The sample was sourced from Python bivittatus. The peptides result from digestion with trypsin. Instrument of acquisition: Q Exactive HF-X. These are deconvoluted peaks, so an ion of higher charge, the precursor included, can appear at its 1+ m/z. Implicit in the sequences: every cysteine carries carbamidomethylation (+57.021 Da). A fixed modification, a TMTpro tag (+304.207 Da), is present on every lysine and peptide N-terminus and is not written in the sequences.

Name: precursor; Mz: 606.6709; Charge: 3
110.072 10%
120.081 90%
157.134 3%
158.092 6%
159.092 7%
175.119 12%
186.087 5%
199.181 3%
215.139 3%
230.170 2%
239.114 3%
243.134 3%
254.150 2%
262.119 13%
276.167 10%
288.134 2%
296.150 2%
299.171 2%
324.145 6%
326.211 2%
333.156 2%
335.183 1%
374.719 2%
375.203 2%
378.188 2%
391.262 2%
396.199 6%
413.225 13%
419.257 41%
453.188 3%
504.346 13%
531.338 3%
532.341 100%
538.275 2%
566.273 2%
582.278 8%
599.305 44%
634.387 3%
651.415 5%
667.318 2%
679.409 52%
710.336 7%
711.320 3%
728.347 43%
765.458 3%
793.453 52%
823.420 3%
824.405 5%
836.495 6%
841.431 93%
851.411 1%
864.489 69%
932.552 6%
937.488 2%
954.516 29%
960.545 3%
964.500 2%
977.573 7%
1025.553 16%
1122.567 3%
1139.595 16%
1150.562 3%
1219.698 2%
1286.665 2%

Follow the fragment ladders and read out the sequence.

Precursor neutral mass is 1816.991 Da (m/z 606.6709, charge state 3+).

y series, reading in from the C-terminus, initial value water plus a proton (19.018):
y1 175.119: +156.101 = R
y2 276.167: +101.048 = T
y3 413.225: +137.058 = H
y4 599.305: +186.080 = W
y5 728.347: +129.042 = E
y6 841.431: +113.084 = L/I
y7 954.516: +113.085 = L/I
y8 1025.553: +71.037 = A
y9 1139.595: +114.042 = N
y10 1286.665: +147.070 = F
Taking the last y ion from MH+ leaves 531.33 = possibly A + R, or L/I + N, or Q + V, after taking off the terminal +304.21 (order not shown)

b series from the N-terminal end, starting value H+ (1.007):
b1 419.257: +418.250 = N with the terminal +304.21
b2 532.341: +113.084 = L/I
b3 679.409: +147.068 = F
b4 793.453: +114.044 = N
b5 864.489: +71.036 = A
b6 977.573: +113.084 = L/I
b8 1219.698: +242.125 = possibly E + L/I (order not shown)

Record: peptide NLFNAILEWHTR, matched; mass 1816.991 Da, calculated. Telling L from I takes more than these masses.

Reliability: 99%
Identified fragments:
| m/z | ion |
|---|---|
| 110.072 | imm(H) |
| 120.081 | imm(F) |
| 158.092 | y1-17 |
| 159.092 | imm(W) |
| 175.119 | y1 |
| 186.087 | int(NA) |
| 215.139 | int(LE-28) |
| 239.114 | int(HT) |
| 243.134 | int(LE) |
| 262.119 | int(FN) |
| 276.167 | y2 |
| 296.150 | int(WH-28) |
| 299.171 | int(NAI) |
| 324.145 | int(WH) |
| 333.156 | int(FNA) |
| 375.203 | int(LFN) |
| 391.262 | a1 |
| 396.199 | y3-17 |
| 413.225 | y3 |
| 419.257 | b1 |
| 453.188 | int(EWH) |
| 504.346 | a2 |
| 532.341 | b2 |
| 566.273 | int(LEWH) |
| 582.278 | y4-17 |
| 599.305 | y4 |
| 651.415 | a3 |
| 679.409 | b3 |
| 710.336 | y5-18 |
| 711.320 | y5-17 |
| 728.347 | y5 |
| 765.458 | a4 |
| 793.453 | b4 |
| 823.420 | y6-18 |
| 824.405 | y6-17 |
| 836.495 | a5 |
| 841.431 | y6 |
| 864.489 | b5 |
| 937.488 | y7-17 |
| 954.516 | y7 |
| 960.545 | b6-17 |
| 977.573 | b6 |
| 1025.553 | y8 |
| 1122.567 | y9-17 |
| 1139.595 | y9 |
| 1219.698 | b8 |
| 1286.665 | y10 |